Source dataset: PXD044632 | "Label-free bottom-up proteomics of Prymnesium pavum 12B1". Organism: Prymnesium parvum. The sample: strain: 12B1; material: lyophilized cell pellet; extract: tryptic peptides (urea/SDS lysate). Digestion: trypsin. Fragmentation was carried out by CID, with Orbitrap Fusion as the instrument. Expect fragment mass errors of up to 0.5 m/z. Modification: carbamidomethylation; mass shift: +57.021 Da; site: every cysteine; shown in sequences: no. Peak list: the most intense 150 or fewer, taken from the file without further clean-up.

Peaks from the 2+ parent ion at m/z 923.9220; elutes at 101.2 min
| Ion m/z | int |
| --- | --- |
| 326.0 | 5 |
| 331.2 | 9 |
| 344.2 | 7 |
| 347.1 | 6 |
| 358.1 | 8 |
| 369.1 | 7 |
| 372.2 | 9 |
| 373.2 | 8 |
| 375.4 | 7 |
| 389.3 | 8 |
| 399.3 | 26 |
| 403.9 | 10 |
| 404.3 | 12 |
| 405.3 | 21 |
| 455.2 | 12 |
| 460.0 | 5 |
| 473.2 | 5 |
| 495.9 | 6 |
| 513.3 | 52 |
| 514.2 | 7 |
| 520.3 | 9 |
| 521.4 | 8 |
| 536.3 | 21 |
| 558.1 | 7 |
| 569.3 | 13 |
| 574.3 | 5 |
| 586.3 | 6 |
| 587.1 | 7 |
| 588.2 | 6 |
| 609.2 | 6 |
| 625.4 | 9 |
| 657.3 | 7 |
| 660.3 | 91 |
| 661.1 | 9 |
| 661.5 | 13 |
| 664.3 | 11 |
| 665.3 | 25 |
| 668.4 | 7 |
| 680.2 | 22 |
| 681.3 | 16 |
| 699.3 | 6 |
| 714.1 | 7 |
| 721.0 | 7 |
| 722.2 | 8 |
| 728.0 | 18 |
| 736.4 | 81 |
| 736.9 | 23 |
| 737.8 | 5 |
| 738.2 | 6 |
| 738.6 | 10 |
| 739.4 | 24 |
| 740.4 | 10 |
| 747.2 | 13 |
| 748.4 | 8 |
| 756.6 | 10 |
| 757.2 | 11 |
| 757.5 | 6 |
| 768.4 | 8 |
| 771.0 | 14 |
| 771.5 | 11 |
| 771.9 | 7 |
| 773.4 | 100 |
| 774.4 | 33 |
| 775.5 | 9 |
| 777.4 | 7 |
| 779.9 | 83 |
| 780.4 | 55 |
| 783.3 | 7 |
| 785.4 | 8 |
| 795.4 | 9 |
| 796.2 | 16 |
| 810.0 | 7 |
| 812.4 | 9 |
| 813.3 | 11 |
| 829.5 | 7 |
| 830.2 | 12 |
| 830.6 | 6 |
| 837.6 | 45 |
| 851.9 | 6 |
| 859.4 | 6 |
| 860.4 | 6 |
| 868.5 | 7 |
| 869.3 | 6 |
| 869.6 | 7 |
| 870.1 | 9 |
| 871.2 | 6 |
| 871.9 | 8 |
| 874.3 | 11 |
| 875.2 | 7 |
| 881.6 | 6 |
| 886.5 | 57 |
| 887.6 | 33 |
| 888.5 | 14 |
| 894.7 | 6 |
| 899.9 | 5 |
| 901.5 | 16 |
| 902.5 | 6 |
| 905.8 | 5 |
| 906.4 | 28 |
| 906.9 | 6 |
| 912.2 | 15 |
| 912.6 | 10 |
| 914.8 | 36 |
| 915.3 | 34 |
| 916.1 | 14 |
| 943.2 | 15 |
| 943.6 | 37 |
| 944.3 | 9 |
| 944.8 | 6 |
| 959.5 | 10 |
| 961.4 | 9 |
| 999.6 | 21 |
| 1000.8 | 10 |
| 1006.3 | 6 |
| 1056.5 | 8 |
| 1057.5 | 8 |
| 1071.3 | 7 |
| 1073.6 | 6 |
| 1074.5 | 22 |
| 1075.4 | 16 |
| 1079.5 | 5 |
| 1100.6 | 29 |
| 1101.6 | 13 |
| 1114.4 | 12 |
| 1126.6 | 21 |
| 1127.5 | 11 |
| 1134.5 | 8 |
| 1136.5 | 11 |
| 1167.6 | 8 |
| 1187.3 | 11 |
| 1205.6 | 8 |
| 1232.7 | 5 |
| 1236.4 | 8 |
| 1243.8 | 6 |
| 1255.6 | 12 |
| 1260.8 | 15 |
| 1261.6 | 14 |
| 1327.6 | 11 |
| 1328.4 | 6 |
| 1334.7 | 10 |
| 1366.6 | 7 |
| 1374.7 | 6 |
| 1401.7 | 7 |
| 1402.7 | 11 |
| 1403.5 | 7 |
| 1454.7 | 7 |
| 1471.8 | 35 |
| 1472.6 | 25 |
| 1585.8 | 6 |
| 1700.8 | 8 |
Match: [Acetyl]-MDSPNCTLLLFNHDK
Match confidence: confident, 99%
Calculated mass: 1845.8390 Da | Intensity explained: 46% | Backbone bonds with an ion: 14 of 14 | Protein match: Coatomer subunit beta (AB1Y20_001999, A0AB34JA88) | Precursor neutral mass: 1845.829 Da | Order not shown by the fragments: none
Assignments: 358.1 = b3-H2O, 399.3 = y3, 455.2 = b4-H2O, 473.2 = b4, 513.3 = y4, 514.2 = y4 iso1, 569.3 = b5-H2O, 587.1 = b5, 660.3 = y5, 661.1 = y5 iso1, 736.4 = y12 2+, 747.2 = b6, 773.4 = y6, 774.4 = y6 iso1, 779.9 = y13 2+, 830.2 = b7-H2O, 837.6 = y14 2+, 868.5 = y7-H2O, 886.5 = y7, 887.6 = y7 iso1, 914.8 = precursor-H2O 2+, 961.4 = b8, 999.6 = y8, 1000.8 = y8 iso1, 1056.5 = b9-H2O, 1057.5 = b9-NH3, 1074.5 = b9, 1075.4 = b9 iso1, 1100.6 = y9, 1101.6 = y9 iso1, 1260.8 = y10, 1261.6 = y10 iso1, 1334.7 = b11, 1374.7 = y11, 1454.7 = y12-NH3, 1471.8 = y12, 1472.6 = y12 iso1, 1585.8 = b13, 1700.8 = b14